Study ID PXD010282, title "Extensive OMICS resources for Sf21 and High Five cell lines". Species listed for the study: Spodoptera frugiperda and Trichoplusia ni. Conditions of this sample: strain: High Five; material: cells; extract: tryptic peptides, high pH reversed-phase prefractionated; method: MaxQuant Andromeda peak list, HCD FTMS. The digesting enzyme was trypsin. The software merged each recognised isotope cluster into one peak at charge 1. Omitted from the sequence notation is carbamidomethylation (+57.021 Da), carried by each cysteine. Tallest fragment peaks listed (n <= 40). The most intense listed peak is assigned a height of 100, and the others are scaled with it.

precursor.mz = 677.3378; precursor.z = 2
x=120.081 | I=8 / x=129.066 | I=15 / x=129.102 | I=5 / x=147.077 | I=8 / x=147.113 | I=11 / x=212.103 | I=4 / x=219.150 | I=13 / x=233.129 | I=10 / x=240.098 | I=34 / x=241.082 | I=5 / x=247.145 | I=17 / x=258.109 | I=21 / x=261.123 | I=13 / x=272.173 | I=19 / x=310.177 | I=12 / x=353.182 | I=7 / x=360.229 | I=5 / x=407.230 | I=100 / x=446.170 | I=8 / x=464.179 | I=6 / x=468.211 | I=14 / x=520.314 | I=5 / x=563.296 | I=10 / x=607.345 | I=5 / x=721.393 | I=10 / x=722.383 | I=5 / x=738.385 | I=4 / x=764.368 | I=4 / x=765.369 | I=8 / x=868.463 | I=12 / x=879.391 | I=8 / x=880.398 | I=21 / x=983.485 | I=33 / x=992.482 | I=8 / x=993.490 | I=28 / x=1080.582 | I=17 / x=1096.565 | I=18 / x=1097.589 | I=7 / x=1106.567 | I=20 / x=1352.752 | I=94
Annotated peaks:
ion	m/z
y3	407.230
b2-H2O	240.098
y8	983.485
b2	258.109
y9	1096.565
b4-H2O	468.211
internal PY	261.123
y7	868.463
y2	310.177
y1	147.113
internal PY-CO	233.129
y6	721.393
imm(F)	120.081
b3-H2O	353.182
internal DFNS	464.179
y5	607.345
b2-NH3	241.082
y4	520.314
y1-H2O	129.102
Shortlist:
- EQIDFNSIPYK (near certain, 99%)
Modified residues: none
Molecular formula: C62H92N14O20
Monoisotopic mass: 1352.6612 Da
Matched intensity: 50%
Measured neutral mass: 1352.661 Da
Residues the ladder does not order: E1-Q2